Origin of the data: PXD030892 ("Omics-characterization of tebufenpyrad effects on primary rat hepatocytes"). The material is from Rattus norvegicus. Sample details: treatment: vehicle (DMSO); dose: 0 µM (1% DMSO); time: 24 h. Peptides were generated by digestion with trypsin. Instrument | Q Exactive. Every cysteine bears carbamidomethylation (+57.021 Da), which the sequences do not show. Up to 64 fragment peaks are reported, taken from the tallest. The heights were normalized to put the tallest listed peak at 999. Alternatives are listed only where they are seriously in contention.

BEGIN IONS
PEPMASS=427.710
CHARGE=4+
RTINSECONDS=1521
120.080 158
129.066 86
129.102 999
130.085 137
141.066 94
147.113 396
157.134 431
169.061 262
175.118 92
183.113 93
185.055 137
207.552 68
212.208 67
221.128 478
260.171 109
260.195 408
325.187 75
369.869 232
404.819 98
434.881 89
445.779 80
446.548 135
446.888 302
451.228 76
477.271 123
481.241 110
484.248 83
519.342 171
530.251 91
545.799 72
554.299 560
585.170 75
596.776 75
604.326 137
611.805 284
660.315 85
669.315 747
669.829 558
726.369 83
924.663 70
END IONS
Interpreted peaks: int(GA) (129.066), y1-H2O (129.102), y1-NH3 (130.085), y1 (147.113), b2-H2O (169.061), y4 2+ (260.171), y2 (260.195), y9 3+ (369.869), y11 3+ (446.548), y12 3+ (484.248), y4 (519.342), y9 2+ (554.299), y10 2+ (611.805), y11-H2O 2+ (660.315), y11 2+ (669.315)
Proposed sequence: EGALDDTRDSEMKLK
Confidence in the match: 0.99
Alternative assignments: none in contention
Modifications: none
Intensity explained: 56%
Cleavages seen: 7 of 14
Source protein: Clusterin (Clu, P05371)
Protein positions: 81-95
Species: Rattus norvegicus
Precursor neutral mass: 1706.811 Da
Residues the ladder does not order: E1-A3, T7-E11, M12-K13